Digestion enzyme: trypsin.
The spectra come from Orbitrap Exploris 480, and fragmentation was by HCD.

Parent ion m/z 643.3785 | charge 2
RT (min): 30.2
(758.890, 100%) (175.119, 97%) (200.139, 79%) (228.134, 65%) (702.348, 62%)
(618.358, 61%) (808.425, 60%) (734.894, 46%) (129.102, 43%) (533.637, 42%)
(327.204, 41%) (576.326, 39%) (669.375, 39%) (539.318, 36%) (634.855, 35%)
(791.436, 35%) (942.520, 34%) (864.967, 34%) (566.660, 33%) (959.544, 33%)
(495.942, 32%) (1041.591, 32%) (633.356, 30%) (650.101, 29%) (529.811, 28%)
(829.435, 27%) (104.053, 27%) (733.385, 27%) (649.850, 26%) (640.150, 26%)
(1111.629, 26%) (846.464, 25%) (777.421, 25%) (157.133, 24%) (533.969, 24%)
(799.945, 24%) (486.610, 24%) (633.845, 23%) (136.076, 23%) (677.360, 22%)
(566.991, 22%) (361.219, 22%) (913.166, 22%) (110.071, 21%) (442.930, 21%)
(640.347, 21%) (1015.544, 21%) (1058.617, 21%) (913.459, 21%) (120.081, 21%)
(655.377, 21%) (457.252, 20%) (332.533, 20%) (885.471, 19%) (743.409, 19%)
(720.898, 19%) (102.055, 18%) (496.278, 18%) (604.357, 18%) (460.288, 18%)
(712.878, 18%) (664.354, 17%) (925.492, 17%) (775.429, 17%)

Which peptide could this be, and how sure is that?
NIVLAMELARR [99%]

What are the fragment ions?
175.119: y1
775.429: y6
846.464: y7
959.544: y8
1058.617: y9
529.811: y9^2
228.134: b2
327.204: b3
1111.629: b10
829.435: y7-NH3
942.520: y8-NH3
1041.591: y9-NH3
200.139: a2
634.855: parent-NH3^2
102.055: immonium E
104.053: immonium M

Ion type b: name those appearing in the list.
b2, b3 and b10.

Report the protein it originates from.
Phosphoheptose isomerase (gmhA, B2UNE0), residues 123 to 133.

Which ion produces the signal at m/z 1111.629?
The signal at m/z 1111.629 corresponds to b10, namely the first 10 residues (NIVLAMELAR), charge 1+.